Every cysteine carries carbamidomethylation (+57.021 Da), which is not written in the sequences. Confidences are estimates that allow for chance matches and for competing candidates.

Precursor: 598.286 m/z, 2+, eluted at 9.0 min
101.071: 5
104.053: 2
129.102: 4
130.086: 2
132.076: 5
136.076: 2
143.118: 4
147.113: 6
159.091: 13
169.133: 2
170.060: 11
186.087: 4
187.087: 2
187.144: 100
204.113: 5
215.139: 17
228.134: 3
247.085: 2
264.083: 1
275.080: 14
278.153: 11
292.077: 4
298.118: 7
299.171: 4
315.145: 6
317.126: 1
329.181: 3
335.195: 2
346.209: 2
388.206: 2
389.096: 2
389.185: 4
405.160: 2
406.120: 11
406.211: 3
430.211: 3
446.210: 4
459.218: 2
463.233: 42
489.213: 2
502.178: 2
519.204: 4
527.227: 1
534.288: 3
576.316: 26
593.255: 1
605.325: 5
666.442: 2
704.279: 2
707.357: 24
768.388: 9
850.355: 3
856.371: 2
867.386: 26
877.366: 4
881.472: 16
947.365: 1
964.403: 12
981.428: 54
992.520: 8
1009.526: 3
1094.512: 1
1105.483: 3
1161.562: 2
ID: TLNCMIGQMK 99%
Mods: only the fixed ones
Explained intensity: 76%
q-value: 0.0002
Precursor neutral mass: 1194.557 Da
Residues the ladder does not order: none
Labelled peaks: 147.11 [y(1)], 278.15 [y(2)], 406.21 [y(3)], 463.23 [y(4)], 576.32 [y(5)], 707.36 [y(6)], 867.39 [y(7)], 981.43 [y(8)], 1094.51 [y(9)], 215.14 [b(2)], 329.18 [b(3)], 489.21 [b(4)], 129.10 [y(1)-H2O], 130.09 [y(1)-NH3], 389.19 [y(3)-NH3], 446.21 [y(4)-NH3], 850.36 [y(7)-NH3], 964.40 [y(8)-NH3], 187.14 [a(2)], 186.09 [int GQ], 228.13 [int LN], 247.09 [int NC-CO], 264.08 [int CM-CO], 275.08 [int NC], 292.08 [int CM], 299.17 [int IGQ], 317.13 [int GQM], 405.16 [int CMI], 406.12 [int NCM], 430.21 [int MIGQ], 519.20 [int LNCM], 101.07 [Imm-Q], 104.05 [Imm-M]

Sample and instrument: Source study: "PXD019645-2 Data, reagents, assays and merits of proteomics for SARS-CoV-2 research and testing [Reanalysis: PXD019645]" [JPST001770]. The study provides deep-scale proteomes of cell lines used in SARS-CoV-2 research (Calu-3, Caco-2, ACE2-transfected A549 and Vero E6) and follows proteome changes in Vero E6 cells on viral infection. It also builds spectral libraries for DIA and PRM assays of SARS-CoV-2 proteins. Peptides were produced with trypsin as the protease. Measurements were performed with Orbitrap Fusion Lumos as the instrument.